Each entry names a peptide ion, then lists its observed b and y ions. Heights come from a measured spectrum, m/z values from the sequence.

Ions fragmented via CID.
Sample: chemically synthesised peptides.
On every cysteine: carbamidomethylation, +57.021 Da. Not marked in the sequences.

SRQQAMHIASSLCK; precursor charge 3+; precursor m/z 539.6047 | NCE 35
244.140 1 b2
250.632 2 b4++
286.151 1 b5++
307.143 9 y2
372.199 1 b3
389.710 1 y7++
420.228 100 y3
458.239 23 y8++
476.743 63 b8++
500.258 2 b4
507.260 8 y4
512.261 27 b9++
523.760 5 y9++
555.777 7 b10++
571.295 9 b5
594.292 23 y5
599.293 6 b11++
623.308 11 y11++
655.835 7 b12++
665.329 88 y6
687.337 3 y12++
702.335 41 b6
735.851 20 b13++
765.387 2 y13++
778.413 46 y7
839.394 14 b7
915.472 8 y8

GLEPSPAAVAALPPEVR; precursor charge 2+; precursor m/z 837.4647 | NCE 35
274.187 1 y2
500.283 2 y4
595.848 1 y12++
597.336 100 y5
652.330 2 b7
687.891 29 y14++
710.420 11 y6
723.367 3 b8
752.412 3 y15++
781.457 7 y7
822.436 8 b9
852.494 14 y8
893.473 4 b10
951.562 5 y9
964.510 7 b11
1022.599 2 y10
1077.594 68 b12
1190.689 6 y12
1374.774 3 y14

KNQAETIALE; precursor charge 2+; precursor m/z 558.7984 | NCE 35
243.145 6 b2
261.145 39 y2
286.145 2 b5++
332.182 18 y3
371.204 15 b3
393.211 5 b7++
428.730 45 b8++
442.241 9 b4
445.266 11 y4
485.272 100 b9++
546.313 21 y5
571.283 22 b5
672.331 10 b6
675.356 4 y6
746.393 9 y7
785.415 52 b7
856.452 95 b8
874.452 2 y8
969.536 71 b9
988.495 8 y9